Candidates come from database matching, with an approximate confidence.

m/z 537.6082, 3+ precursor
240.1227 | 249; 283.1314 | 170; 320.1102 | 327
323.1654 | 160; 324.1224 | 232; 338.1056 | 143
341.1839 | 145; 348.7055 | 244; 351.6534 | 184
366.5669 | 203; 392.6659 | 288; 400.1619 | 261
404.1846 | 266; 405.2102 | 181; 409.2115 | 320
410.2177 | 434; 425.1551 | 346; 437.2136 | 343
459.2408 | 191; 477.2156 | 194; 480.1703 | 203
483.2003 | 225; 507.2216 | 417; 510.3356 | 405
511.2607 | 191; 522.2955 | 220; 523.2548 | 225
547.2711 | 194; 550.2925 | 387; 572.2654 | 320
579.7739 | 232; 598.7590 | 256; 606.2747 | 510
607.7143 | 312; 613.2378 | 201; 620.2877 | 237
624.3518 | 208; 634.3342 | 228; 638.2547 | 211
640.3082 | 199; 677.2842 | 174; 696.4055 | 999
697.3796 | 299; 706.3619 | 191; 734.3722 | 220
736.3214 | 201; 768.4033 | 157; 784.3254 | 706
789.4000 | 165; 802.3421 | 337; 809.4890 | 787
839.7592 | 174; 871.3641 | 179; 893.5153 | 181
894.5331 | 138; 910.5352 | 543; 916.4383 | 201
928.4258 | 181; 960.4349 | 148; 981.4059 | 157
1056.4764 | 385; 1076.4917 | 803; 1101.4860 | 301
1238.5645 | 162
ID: (-18.01)-EKTC(+57.02)AETLGEHIIK - 0.30
Precursor neutral mass: 1609.803 Da
Assignments: 696.41 [y(6)]; 809.49 [y(7)]; 784.33 [b(7)-H2O]; 910.54 [y(8)]; 510.34 [y(4)]; 437.21 [internal LGEH]; 802.34 [b(7)]; 1101.49 [b(10)]; 392.67 [b(7)-H2O++]; 348.71 [y(6)++]; 483.20 [b(4)-H2O]; 893.52 [y(8)-NH3]; 341.18 [b(3)]

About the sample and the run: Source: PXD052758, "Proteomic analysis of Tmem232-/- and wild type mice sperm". Sample origin: Mus musculus. Proteolysis: trypsin. MS instrument: timsTOF Pro. The peak lists were processed by MaxQuant, which moves fragments of known charge to their 1+ m/z.